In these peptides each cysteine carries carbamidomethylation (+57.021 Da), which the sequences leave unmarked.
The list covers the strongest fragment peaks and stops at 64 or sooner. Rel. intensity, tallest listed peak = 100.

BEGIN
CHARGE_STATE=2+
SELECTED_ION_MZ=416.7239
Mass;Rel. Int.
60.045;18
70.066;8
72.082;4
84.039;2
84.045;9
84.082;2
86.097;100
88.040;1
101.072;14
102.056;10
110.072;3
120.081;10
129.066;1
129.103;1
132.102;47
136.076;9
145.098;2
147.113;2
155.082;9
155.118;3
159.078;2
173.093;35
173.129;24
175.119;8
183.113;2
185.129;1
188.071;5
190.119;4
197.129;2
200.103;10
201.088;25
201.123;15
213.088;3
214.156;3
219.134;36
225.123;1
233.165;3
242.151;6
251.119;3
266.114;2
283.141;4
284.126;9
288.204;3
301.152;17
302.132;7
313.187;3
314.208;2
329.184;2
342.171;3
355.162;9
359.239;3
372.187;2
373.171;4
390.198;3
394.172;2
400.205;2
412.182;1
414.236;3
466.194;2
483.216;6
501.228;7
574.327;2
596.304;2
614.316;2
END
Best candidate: AETAQLSI
Confidence: confident
Other possibilities: none
PTMs: none; Formula: C35H61N9O14; Precursor error: -0.7 ppm; Share of listed intensity explained: 74%; Bonds covered: 6 of 7; Neutral mass: 831.433 Da
Peak assignments: y1 at 132.10 | y2 at 219.13 | b2 at 201.09 | b3 at 302.13 | b4 at 373.17 | b5 at 501.23 | b6 at 614.32 | y2-H2O at 201.12 | y3-H2O at 314.21 | b3-H2O at 284.13 | b4-H2O at 355.16 | b5-H2O at 483.22 | b6-H2O at 596.30 | a2 at 173.09 | internal AQ at 200.10 | internal QL-CO at 214.16 | internal QL at 242.15 | internal TAQ-H2O at 283.14 | internal TAQ at 301.15 | internal AQL at 313.19 | internal QLS at 329.18 | internal TAQL at 414.24 | immonium S at 60.05 | immonium E-H2O at 84.05 | immonium L/I at 86.10 | immonium Q at 101.07 | immonium E at 102.06

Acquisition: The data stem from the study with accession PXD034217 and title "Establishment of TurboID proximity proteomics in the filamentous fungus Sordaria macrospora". This sample is of Sordaria macrospora origin. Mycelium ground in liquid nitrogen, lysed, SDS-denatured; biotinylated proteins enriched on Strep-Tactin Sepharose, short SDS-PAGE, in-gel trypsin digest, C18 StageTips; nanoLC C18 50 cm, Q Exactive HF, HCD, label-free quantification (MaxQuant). Recorded for this sample: material: mycelium; medium: Sordaria Westergaard's medium with 50 nM biotin and 40 mg/L arginine; time: 4 days growth; treatment: biotin boost 10 µM, 30 min; extract: biotin affinity purification (Strep-Tactin). Enzymatic digestion was performed using trypsin. Instrument for these spectra: Q Exactive HF. The software merged each recognised isotope cluster into one peak at charge 1.